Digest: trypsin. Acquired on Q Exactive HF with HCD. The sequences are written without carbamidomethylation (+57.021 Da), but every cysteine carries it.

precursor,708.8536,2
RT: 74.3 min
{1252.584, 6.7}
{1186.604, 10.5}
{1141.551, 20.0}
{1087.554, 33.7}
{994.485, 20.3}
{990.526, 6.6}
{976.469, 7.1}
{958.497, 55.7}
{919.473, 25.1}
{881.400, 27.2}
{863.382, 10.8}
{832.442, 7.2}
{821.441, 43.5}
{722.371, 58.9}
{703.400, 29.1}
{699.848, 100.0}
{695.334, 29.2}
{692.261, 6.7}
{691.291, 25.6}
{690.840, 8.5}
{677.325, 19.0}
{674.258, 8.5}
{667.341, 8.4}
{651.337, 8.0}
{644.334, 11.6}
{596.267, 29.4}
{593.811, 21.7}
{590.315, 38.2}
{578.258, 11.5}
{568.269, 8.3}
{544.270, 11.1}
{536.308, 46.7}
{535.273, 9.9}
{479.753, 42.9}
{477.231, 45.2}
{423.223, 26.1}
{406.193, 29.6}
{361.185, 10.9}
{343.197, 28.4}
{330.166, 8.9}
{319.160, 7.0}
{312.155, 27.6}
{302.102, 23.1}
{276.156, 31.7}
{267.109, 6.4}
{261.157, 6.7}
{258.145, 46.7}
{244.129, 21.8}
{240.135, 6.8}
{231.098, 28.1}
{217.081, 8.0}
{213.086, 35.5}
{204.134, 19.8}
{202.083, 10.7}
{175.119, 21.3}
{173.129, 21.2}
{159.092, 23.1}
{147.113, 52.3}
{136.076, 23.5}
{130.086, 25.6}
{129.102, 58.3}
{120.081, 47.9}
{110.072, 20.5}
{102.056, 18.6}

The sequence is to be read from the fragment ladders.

The neutral mass is 1415.693 Da for the 2+ precursor at m/z 708.8536.

y ladder (C-terminus first), start = water + proton (19.018):
y1 147.113: +128.095 = K
y2 276.156: +129.043 = E
y3 423.223: +147.067 = F
y4 536.308: +113.085 = L/I
y5 651.337: +115.029 = D
y6 722.371: +71.034 = A
y7 821.441: +99.070 = V
y8 958.497: +137.056 = H
y10 1186.604: +228.107 = a gap consistent with D + L/I, or E + V, or M + P
Difference between MH+ and the last y ion: 230.10 = a gap consistent with E + T, or M + V

Series: b; read from: N-terminus; start: a proton (1.007):
b2 231.098: +230.091 = a gap consistent with E + T, or M + V
b3 330.166: +99.068 = V
b5 596.267: +266.101 = a gap consistent with E + H
b6 695.334: +99.067 = V
b? 881.400: +186.066 = a gap consistent with W, or A + D, or E + G
b? 994.485: +113.085 = L/I
b? 1141.551: +147.066 = F
Step from the last b ion to MH+ less water: 257.14 = a gap consistent with E + K, or R + T

Across the two ladders, b 330.166 to the complement of y 958.497: 129.04 = E

These steps get as far as <230.091>VEHVADLFEK, leaving the gaps open. I and L are not distinguished.

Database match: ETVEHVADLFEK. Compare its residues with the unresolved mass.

The gap of 230.091 is ET, calculated 230.090.
The peptide's calculated mass is 1415.693 Da.

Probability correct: 0.99
Fragment annotation:
699.848: precursor-H2O^2
722.371: y6
129.102: y1-H2O
958.497: y8
147.113: y1
120.081: imm(F)
258.145: y2-H2O
536.308: y4
821.441: y7
479.753: y8^2
213.086: b2-H2O
276.156: y2
406.193: y3-NH3
596.267: b5
695.334: b6
231.098: b2
312.155: b3-H2O
881.400: b8
423.223: y3
130.086: y1-NH3
593.811: y10^2
110.072: imm(H)
994.485: b9
1141.551: b10
677.325: b6-H2O
102.056: a1
644.334: y11^2
578.258: b5-H2O
544.270: y9^2
863.382: b8-H2O
1186.604: y10
535.273: y9-H2O^2
330.166: b3
667.341: a6
568.269: a5
651.337: y5
976.469: b9-H2O
261.157: internal LF
1252.584: b11-H2O
267.109: internal EH